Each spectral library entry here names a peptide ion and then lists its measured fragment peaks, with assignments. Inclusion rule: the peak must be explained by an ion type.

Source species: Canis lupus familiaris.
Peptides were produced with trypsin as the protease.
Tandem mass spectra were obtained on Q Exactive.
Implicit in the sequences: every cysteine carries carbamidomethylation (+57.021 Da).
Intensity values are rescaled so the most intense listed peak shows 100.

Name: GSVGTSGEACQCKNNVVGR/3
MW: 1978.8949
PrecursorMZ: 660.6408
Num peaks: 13
175.119 21 y1
187.071 13 int. GE
226.119 52 b3-H2O
232.140 29 y2
331.209 22 y3
617.797 16 y10++
658.370 16 y6
746.349 51 y13++
789.863 80 y14++
840.388 28 y15++
859.897 24 y16-H2O++
860.388 65 y16-NH3++
868.892 100 y16++
Reliability: firm, 99%

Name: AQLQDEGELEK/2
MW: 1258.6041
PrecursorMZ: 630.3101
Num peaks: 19
129.102 5 y1-H2O
130.087 4 y1-NH3
147.112 11 y1
183.077 43 b2-NH3
200.103 100 b2
242.150 10 int. QL
258.146 4 y2-H2O
276.155 10 y2
313.188 12 b3
389.239 11 y3
431.143 3 int. DEGE
575.304 19 y5
585.788 6 y10-H2O++
704.349 16 y6
819.372 37 y7
929.416 5 y8-H2O
930.401 25 y8-NH3
947.430 23 y8
1060.519 55 y9
Reliability: firm, 99%

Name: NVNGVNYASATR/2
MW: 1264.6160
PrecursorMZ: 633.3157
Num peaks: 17
172.071 5 int. NG
175.119 5 y1
186.124 100 a2
214.118 30 b2
271.139 12 int. VNG
276.167 4 y2
311.135 4 b3-NH3
328.163 3 b3
385.184 11 b4
434.237 14 y4
505.274 33 y5
668.337 16 y6
782.379 66 y7
881.451 14 y8
938.468 42 y9
1035.493 14 y10-NH3
1052.515 92 y10
Reliability: firm, 99%

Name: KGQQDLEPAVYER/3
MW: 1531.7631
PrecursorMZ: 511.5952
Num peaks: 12
136.075 17 imm. Y
169.097 15 b2-NH3
175.118 32 y1
304.160 10 y2
367.696 54 y6++
467.227 40 y3
557.268 77 b5
566.296 53 y4
637.332 41 y5
670.351 19 b6
734.384 100 y6
799.398 42 b7
Reliability: firm, 99%